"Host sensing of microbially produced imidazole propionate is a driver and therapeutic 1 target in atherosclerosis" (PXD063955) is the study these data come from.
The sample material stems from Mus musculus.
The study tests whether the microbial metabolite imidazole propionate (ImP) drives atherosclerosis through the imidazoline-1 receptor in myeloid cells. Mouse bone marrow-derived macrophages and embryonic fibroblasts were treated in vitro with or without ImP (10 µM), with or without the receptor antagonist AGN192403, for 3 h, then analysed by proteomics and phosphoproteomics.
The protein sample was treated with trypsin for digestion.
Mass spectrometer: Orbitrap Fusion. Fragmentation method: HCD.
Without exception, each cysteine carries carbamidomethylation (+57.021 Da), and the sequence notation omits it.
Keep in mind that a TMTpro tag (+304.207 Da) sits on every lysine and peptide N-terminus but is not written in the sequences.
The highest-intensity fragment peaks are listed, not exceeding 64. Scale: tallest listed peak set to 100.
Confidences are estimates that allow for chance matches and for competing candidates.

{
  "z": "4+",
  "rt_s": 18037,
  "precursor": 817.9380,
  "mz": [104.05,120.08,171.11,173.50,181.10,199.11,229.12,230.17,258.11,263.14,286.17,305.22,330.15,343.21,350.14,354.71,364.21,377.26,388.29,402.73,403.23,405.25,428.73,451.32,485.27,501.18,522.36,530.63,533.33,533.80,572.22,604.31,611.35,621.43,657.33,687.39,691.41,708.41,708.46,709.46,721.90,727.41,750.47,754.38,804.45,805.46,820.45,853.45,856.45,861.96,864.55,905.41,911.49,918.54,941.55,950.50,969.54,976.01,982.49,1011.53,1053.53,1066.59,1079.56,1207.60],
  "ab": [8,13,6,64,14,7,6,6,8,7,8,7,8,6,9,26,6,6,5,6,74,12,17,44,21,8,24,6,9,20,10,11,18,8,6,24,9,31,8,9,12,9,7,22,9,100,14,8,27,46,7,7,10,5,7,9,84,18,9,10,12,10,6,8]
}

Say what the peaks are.
805.46 (y4), 969.54 (b6), 403.23 (y4++), 861.96 (b13++), 451.32 (y1), 708.41 (y3), 856.45 (b5), 354.71 (y3++), 687.39 (b10++), 485.27 (b6++), 533.80 (b7++), 976.01 (b15++), 611.35 (y2), 428.73 (b5++), 181.10 (int PT-H2O), 120.08 (imm(F)), 721.90 (b11-H2O++), 405.25 (int LPPP), 911.49 (b14++), 1066.59 (b7), 1011.53 (b16++), 350.14 (int SFD), 533.33 (b2), 727.41 (b4), 104.05 (imm(M)), 330.15 (int PTM), 199.11 (int PT), 305.22 (tag ion), 941.55 (a6), 229.12 (int VE), 364.21 (b4++), 657.33 (int PPISFD), 171.11 (int PT-CO), 918.54 (y5)

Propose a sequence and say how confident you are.
LDGHELPPPISFDVEAPTMLPPCK
Estimated probability: 0.99
Not ruled out: nothing close

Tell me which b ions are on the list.
b2, b4, b5, b6, b7, b10, b13, b14, b15 and b16.

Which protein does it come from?
Nuclear RNA export factor 1 (Nxf1, Q99JX7), residues 350 to 373.

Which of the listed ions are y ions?
y1, y2, y3, y4 and y5.

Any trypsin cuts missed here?
Count: 0.